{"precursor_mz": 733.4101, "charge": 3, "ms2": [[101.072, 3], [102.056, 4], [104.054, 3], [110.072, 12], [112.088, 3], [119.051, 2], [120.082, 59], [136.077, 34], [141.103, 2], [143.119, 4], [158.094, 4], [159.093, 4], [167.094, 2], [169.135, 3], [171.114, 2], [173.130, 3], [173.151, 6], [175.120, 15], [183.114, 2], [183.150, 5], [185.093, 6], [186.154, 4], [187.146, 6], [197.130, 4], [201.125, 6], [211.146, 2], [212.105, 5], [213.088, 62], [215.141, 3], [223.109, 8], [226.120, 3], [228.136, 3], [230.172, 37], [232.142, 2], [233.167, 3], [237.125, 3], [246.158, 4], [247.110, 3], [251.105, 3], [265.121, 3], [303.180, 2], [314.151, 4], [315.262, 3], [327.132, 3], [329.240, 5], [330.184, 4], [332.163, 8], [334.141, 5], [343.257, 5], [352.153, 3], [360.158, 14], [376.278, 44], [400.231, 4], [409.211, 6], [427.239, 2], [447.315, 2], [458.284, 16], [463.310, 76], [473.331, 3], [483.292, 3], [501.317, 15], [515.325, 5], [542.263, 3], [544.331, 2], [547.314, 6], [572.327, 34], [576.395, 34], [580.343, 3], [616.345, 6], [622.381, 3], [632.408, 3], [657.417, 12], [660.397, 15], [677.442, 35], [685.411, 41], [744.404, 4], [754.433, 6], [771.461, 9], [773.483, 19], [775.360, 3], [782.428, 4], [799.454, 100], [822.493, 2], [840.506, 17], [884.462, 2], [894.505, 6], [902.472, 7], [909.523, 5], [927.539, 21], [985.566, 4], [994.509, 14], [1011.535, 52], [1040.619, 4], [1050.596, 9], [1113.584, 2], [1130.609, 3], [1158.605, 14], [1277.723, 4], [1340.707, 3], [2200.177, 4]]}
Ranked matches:
1. [+229.1629]-LDNLNPDFLSYTLSK[+229.1629]: high, 99%
Modified residues: a TMT 6/10/11-plex tag on the N-terminus and a TMT 6/10/11-plex tag on K15 | Chemical formula: C95[13C]8H162N20[15N]2O30 | Monoisotopic mass: 2197.2036 Da | Error: +2.2 ppm | Share of listed intensity explained: 76% | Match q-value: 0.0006 | Protein: SDR family oxidoreductase (H16_A0258, Q0KF11) | Observed mass: 2197.208 Da | Order not fixed by the main ion series: P6-D7
Ion assignments:
376.278	y1
463.310	y2
576.395	y3
677.442	y4
840.506	y5
927.539	y6
1040.619	y7
343.257	b1
458.284	b2
572.327	b3
685.411	b4
799.454	b5
1011.535	b7
1158.605	b8
822.493	y5-H2O
909.523	y6-H2O
782.428	b5-NH3
994.509	b7-NH3
1340.707	b10-H2O
315.262	a1
544.331	a3
657.417	a4
771.461	a5
1130.609	a8
173.130	LS-CO internal
183.114	LS-H2O internal
185.093	PD-CO internal
187.146	TL-CO internal
197.130	TL-H2O internal
201.125	LS internal
212.105	NP internal
213.088	PD internal
215.141	TL internal
223.109	SY-CO internal
228.136	NL internal
237.125	YT-CO internal
247.110	YT-H2O internal
251.105	SY internal
265.121	YT internal
327.132	NPD internal
334.141	SYT-H2O internal
352.153	SYT internal
360.158	PDF internal
120.082	imm(F)
136.077	imm(Y)
230.172	cleaved tag

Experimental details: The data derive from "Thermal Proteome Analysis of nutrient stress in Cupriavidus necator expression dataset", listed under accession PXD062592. The sample under study is from Cupriavidus necator H16. The sample: strain: H16; material: cells. The peptides result from digestion with trypsin. The peptides were measured on Q Exactive. Where isotope peaks gave a fragment's charge, it was converted to its singly charged m/z.